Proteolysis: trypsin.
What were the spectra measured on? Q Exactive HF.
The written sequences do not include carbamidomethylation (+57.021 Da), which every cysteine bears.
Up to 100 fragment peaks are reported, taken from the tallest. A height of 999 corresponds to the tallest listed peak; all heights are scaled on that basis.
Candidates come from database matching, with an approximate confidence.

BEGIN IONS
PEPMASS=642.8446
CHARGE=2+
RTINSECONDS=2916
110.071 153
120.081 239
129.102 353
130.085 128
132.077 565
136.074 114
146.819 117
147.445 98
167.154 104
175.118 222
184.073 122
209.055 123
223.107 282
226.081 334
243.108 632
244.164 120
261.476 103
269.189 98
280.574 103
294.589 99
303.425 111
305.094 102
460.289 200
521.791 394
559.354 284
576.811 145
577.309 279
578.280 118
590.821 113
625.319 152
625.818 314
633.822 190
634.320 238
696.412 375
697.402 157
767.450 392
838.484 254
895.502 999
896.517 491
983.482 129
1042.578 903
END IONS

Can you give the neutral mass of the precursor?
First m/z − 1.00728, then × 2: 1283.675 Da.

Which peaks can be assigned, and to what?
y(1) +R = 175.118 | y(4) +TLA = 460.289 | y(5) +V = 559.354 | y(6) +H = 696.412 | y(7) +A = 767.450 | y(8) +A = 838.484 | y(9) +G = 895.502 | y(10) +F = 1042.578 | y(10)++ = 521.791 | b(2) +NQ = 243.108 | y(11)-H2O++ = 576.811 | y(11)-NH3++ = 577.309 | b(2)-NH3 = 226.081 | immonium H = 110.071 | immonium F = 120.081

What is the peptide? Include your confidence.
NQFGAAHVTLAR [0.99]

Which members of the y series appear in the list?
y1, y4, y5, y6, y7, y8, y9 and y10.